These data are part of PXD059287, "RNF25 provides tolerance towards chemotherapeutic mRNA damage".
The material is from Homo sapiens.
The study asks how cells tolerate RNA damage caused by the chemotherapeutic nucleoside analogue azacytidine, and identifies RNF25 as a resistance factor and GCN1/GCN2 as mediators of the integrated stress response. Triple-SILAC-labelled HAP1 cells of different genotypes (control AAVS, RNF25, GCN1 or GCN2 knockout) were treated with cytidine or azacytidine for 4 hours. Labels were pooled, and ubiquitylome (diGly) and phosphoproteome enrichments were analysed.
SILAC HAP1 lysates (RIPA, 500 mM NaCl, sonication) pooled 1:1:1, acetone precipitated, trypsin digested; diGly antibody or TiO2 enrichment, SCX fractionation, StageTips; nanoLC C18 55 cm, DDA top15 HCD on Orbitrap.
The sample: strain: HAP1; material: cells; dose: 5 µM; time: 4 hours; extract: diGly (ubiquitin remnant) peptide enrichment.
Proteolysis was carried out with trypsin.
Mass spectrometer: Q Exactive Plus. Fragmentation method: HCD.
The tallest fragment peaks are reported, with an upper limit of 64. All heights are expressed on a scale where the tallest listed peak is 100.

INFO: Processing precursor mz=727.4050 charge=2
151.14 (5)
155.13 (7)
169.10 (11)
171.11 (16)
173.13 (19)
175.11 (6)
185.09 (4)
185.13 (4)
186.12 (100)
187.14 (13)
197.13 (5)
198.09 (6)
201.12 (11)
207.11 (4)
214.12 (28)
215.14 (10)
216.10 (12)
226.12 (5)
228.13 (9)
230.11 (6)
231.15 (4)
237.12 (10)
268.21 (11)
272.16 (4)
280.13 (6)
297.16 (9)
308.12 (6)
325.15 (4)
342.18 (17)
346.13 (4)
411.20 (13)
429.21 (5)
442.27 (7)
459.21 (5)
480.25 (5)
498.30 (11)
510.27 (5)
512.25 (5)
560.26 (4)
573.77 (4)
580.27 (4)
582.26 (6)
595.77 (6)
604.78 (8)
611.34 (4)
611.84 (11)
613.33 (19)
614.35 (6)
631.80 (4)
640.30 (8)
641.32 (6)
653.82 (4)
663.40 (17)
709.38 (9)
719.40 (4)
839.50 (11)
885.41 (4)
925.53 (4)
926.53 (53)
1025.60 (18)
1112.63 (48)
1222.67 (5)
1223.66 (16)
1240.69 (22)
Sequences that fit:
#1 NVQSVSIIDTELK(+8.01) - 0.99
PTMs: a heavy SILAC label on K13; Chemical formula: C56[13C]6H108N14[15N]2O23; Monoisotopic mass: 1452.7915 Da; Error: +2.7 ppm; Matched intensity: 67%; Protein: Pachytene checkpoint protein 2 homolog (TRIP13, Q15645); Species: Homo sapiens; Measured neutral mass: 1452.795 Da; Stretches of unproven order: N1-V2, T10-E11
Peak annotations: y1 +K(+8.01) (155.13), y2 +L (268.21), y4 +TE (498.30), y5 +D (613.33), y7 +II (839.50), y8 +S (926.53), y9 +V (1025.60), y10 +S (1112.63), y11 +Q (1240.69), b2 +NV (214.12), b3 +Q (342.18), b4 +S (429.21), y6-NH3 (709.38), y11-H2O (1222.67), y11-NH3 (1223.66), y11-H2O++ (611.84), b3-NH3 (325.15), b4-H2O (411.20), b5-H2O (510.27), a2 (186.12), int SI-CO (173.13), int QS-H2O (198.09), int SI (201.12), int QS (216.10), int VQ (228.13), int DTE (346.13), int IDTE (459.21)